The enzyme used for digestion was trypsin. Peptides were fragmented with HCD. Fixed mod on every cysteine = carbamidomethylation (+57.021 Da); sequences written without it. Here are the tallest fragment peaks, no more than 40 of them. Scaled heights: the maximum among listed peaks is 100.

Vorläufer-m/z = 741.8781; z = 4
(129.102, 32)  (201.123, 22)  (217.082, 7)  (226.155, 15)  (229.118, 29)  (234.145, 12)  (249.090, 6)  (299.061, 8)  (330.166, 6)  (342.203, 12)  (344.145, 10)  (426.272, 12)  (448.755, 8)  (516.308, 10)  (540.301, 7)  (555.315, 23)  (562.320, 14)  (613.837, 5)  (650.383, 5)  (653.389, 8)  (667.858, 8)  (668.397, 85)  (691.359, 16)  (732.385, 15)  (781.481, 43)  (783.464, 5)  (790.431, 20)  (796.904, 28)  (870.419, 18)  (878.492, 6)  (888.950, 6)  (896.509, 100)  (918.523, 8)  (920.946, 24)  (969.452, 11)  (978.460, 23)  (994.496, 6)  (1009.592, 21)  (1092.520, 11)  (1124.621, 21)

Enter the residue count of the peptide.
Residue count: 26.

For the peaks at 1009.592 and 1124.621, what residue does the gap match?
The residue mass of aspartate (D) is 115.027, which matches the gap of 115.029.

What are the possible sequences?
KPTVELLDLDTM[Oxidation]EESSEIKVETNISK (prob. 0.99)

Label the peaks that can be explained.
{"129.102": "y1-H2O+", "201.123": "internal-TV", "217.082": "internal-DT", "226.155": "b2+", "229.118": "internal-VE", "234.145": "y2+", "249.090": "internal-TM[Oxidation]", "330.166": "internal-TVE", "342.203": "internal-VEL", "344.145": "internal-DLD", "426.272": "b4+", "448.755": "b8++", "516.308": "y9++", "540.301": "internal-PTVEL", "555.315": "b5+", "562.320": "y5+", "650.383": "b6-H2O+", "653.389": "internal-PTVELL", "667.858": "y12++", "668.397": "b6+", "691.359": "y6+", "732.385": "y13++", "781.481": "b7+", "790.431": "y7+", "796.904": "y14++", "870.419": "y15++", "878.492": "b8-H2O+", "888.950": "y16-CH4SO++", "896.509": "b8+", "918.523": "y8+", "920.946": "y16++", "969.452": "y17-H2O++", "978.460": "y17++", "1009.592": "b9+", "1092.520": "y19++", "1124.621": "b10+"}

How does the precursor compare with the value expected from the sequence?
Error -2.1 ppm vs. calculated m/z 741.8797.

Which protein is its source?
Urea transporter 2 (SLC14A2, Q15849), residues 513 to 538.

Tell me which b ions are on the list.
b2, b4, b5, b6, b7, b8, b9 and b10.

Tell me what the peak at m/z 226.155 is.
At m/z 226.155: b2+, corresponding to the first 2 residues (KP), charge 1+.